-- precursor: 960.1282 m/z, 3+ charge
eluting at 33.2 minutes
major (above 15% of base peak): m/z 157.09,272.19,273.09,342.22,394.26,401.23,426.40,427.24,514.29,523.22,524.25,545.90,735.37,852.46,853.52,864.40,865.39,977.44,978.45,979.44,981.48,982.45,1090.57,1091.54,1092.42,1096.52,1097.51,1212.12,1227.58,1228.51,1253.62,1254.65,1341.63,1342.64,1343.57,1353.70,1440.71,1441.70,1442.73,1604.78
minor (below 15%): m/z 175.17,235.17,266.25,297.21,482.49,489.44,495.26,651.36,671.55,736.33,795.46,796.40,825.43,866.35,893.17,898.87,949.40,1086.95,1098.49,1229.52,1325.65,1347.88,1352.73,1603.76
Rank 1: ALPPAQEPDEILYVNMDEGGSHLEPR as its M+1 isotope 0.65; alternatively ALPPAQEPDEILYVN[+0.9840]MDEGGSHLEPR 0.10; alternatively ALPPAQ[+0.9840]EPDEILYVNMDEGGSHLEPR 0.05; alternatively something unlisted 0.20
Observed mass: 2877.363 Da (M+1 peak)
Explained peaks for the leading candidate: y2 at 272.19, y12 at 1341.63, y10 at 1096.52, y12+i at 1342.64, y8 at 852.46, y9 at 981.48, y10+i at 1097.51, y9+i at 982.45, y11 at 1227.58, y13 at 1440.71, y11+i at 1228.51, y13+i at 1441.70, y1-H2O or a2 at 157.09, y4 at 514.29, y3 at 401.23, y5 at 651.36, y7 at 795.46, y14 at 1603.76, y12²⁺ at 671.55, b17²⁺ at 949.40, y1 at 175.17

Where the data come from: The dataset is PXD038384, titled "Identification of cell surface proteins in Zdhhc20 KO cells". The sample was taken from Mus musculus. Recorded for this sample: material: pancreatic cancer cells; genotype: wild type (parental); extract: cell surface biotinylation enrichment. Protease: trypsin. Which instrument and fragmentation? Orbitrap Fusion Lumos and HCD. Fragment tolerance: 0.5 m/z.